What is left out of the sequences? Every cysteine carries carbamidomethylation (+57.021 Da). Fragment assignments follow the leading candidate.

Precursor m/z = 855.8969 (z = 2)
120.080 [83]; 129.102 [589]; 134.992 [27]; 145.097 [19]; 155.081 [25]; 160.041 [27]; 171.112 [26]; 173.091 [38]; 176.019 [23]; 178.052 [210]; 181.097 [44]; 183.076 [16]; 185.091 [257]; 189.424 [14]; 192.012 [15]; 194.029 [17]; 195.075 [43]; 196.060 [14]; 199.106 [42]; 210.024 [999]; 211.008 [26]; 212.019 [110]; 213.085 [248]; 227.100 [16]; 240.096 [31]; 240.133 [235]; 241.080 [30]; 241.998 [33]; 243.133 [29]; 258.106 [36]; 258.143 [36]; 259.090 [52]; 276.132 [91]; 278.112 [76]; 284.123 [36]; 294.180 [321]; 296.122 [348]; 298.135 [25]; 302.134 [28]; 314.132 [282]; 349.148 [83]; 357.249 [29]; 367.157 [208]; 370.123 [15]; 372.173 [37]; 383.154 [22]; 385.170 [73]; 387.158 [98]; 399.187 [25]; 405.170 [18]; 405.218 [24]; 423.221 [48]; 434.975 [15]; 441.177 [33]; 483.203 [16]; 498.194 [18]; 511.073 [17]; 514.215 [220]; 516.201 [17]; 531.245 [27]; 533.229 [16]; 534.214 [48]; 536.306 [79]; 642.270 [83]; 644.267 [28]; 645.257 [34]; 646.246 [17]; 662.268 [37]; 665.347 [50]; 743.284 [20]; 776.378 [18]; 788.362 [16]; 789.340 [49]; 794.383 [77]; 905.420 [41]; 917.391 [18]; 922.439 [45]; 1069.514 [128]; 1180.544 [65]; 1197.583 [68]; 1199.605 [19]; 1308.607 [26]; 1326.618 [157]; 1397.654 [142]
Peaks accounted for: 294.180 [y2+], 423.221 [y3+], 536.306 [y4+], 665.347 [y5+], 794.383 [y6+], 922.439 [y7+], 1069.514 [y8+], 1197.583 [y9+], 1326.618 [y10+], 1397.654 [y11+], 213.085 [b2+], 314.132 [b3+], 385.170 [b4+], 514.215 [b5+], 642.270 [b6+], 789.340 [b7+], 917.391 [b8+], 405.218 [y3-H2O+], 776.378 [y6-H2O+], 905.420 [y7-NH3+], 1180.544 [y9-NH3+], 1308.607 [y10-H2O+], 195.075 [b2-H2O+], 296.122 [b3-H2O+], 367.157 [b4-H2O+], 185.091 [a2+], 145.097 [internal TA-CO], 155.081 [internal TA-H2O], 171.112 [internal PT-CO], 173.091 [internal TA], 181.097 [internal PT-H2O], 199.106 [internal PT], 240.096 [internal EQ-H2O], 240.133 [internal EK-H2O], 241.080 [internal EE-H2O], 243.133 [internal EL], 258.106 [internal EQ], 258.143 [internal EK], 259.090 [internal EE], 276.132 [internal QF], 284.123 [internal TAE-H2O], 302.134 [internal TAE], 372.173 [internal EEL], 399.187 [internal PTAE], 533.229 [internal EQFQ], 534.214 [internal FQEE], 120.080 [imm F]
ID: DPTAEQFQEELEKF (99%)
Molecular formula: C76H111N17O28
Mass error: +0.5 ppm
Cleavages seen: 11 of 13
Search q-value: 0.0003
Neutral mass: 1709.779 Da
Peptide ends: one end was not made by the enzyme
Residues whose order the peaks leave open: D1-P2, K13-F14

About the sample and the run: The sample was sourced from Homo sapiens. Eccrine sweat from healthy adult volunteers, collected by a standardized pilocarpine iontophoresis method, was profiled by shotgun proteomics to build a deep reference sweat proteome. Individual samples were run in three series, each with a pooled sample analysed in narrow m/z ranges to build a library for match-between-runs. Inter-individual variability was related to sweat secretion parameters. Conditions of this sample: material: eccrine sweat; clinical group: healthy. Proteolysis was carried out with trypsin. Spectra were acquired on Q Exactive Plus. These are deconvoluted peaks, so an ion of higher charge, the precursor included, can appear at its 1+ m/z.